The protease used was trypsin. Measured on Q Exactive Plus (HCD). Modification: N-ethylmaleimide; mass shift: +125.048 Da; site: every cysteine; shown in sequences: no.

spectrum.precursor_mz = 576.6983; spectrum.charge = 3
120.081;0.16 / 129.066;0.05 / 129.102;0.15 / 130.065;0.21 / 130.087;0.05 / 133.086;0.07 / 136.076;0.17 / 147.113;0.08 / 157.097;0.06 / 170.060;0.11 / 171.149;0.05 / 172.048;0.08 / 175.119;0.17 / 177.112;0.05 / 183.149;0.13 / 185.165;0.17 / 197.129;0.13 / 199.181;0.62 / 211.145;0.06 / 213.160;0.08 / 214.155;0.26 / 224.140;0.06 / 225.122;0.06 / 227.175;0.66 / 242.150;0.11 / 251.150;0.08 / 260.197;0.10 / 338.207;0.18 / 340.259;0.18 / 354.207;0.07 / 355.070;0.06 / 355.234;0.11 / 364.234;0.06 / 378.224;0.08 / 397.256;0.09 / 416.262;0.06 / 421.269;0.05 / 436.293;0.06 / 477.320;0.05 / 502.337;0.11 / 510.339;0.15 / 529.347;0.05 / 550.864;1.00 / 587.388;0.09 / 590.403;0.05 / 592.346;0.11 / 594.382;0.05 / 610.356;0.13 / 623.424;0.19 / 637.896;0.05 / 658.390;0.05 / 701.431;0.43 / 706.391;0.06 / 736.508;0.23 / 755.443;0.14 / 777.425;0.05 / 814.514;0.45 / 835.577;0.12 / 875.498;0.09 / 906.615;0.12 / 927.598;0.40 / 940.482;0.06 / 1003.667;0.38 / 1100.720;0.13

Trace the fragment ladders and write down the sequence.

Since the precursor at m/z 576.6983 has charge 3+, its neutral mass is 1727.073 Da.

Reading from the C-terminal end, the y series starts at water plus a proton (19.018):
y1 147.113: +128.095 = K
y2 260.197: +113.084 = L/I
y3 397.256: +137.059 = H
y4 510.339: +113.083 = L/I
y5 623.424: +113.085 = L/I
y6 736.508: +113.084 = L/I
y7 835.577: +99.069 = V
y8 906.615: +71.038 = A
y9 1003.667: +97.052 = P
y10 1100.720: +97.053 = P
Intact peptide (MH+) less the final y ion: 627.36 = a stretch that the mass alone does not identify

The b-ion series, read from the N-terminus, with a start of 1.007 (one proton):
b2 242.150: +241.143 = a gap consistent with L/I + Q
b3 355.234: +113.084 = L/I

Joining the ladders at b 355.234 and y 1100.720: 273.13 = a stretch that the mass alone does not identify

The steps fix (241.143 Da)L(273.13 Da)PPAVLLLHLK, where a mass stands for residues that they leave open. Each L may be isoleucine.

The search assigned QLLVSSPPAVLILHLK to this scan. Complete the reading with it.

241.143 Da is QL, whose residues add up to 241.143.
273.13 Da is VSS, whose residues add up to 273.132.
The peptide's calculated mass is 1727.071 Da.

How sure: 99%
Ions assigned:
147.113	y1
260.197	y2
397.256	y3
510.339	y4
623.424	y5
736.508	y6
835.577	y7
906.615	y8
1003.667	y9
502.337	y9++
1100.720	y10
550.864	y10++
594.382	y11++
637.896	y12++
242.150	b2
355.234	b3
129.102	y1-H2O
130.087	y1-NH3
224.140	b2-H2O
225.122	b2-NH3
338.207	b3-NH3
436.293	b4-H2O
610.356	b6-H2O
875.498	b9-H2O
214.155	a2
185.165	internal LV-CO
199.181	internal LL-CO
213.160	internal LV
227.175	internal LL
251.150	internal LH
340.259	internal LIL
364.234	internal ILH
477.320	internal LILH